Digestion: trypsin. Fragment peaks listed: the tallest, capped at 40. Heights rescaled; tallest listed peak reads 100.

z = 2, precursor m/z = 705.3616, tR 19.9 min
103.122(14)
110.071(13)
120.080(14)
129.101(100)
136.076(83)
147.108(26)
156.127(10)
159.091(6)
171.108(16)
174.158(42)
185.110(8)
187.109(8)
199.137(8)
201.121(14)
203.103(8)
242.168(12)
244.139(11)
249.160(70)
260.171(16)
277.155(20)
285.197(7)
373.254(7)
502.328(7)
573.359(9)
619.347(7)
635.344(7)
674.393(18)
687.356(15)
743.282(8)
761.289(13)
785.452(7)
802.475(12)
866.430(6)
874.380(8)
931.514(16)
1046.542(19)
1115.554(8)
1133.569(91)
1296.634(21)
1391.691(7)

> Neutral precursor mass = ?
1408.709 Da = 2 × (m/z − 1.00728).

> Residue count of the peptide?
Number of residues: 12.

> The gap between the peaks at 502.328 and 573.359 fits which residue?
The gap equals 71.031 and corresponds to alanine (A), which has a residue mass of 71.037.

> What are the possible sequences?
IYSDEQTAEIIK
Confidence: 99%

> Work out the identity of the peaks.
Imm-Y = 136.076, a2 = 249.160, b2 = 277.155, y4 = 502.328, y5 = 573.359, y7-NH3 = 785.452, y7 = 802.475, y8 = 931.514, y9 = 1046.542, y10-H2O = 1115.554, y10 = 1133.569, y11 = 1296.634

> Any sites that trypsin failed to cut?
None present.

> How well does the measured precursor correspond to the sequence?
The m/z calculates to 705.3616, so the error is +0.1 ppm.